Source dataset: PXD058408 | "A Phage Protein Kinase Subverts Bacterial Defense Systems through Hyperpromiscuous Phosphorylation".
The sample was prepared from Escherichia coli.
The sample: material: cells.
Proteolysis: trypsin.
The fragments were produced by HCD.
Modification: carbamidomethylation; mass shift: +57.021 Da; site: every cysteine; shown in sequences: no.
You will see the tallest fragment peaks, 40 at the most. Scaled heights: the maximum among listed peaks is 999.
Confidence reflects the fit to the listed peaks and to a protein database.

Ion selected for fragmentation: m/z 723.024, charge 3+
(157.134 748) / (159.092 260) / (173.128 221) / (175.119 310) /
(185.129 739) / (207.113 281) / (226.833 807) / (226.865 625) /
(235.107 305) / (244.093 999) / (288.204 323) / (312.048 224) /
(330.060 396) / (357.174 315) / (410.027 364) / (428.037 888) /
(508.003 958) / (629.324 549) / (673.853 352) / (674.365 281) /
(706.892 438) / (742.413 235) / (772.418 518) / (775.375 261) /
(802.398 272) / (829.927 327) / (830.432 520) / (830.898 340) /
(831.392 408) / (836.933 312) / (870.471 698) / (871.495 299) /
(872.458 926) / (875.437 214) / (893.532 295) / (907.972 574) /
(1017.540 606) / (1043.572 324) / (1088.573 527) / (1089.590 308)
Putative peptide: YAALTGSELSMTFNFHHLK
Chance of being right: 0.45
Annotated peaks: b2 at 235.107, b8-H2O at 775.375, a2 at 207.113
Probable second peptide in the scan: DQIAFGALPEDIR [z=2] - y1 at 175.119, b2 at 244.093, y2 at 288.204, y5 at 629.324, y6 at 742.413, y8 at 870.471, y9 at 1017.540, y10 at 1088.573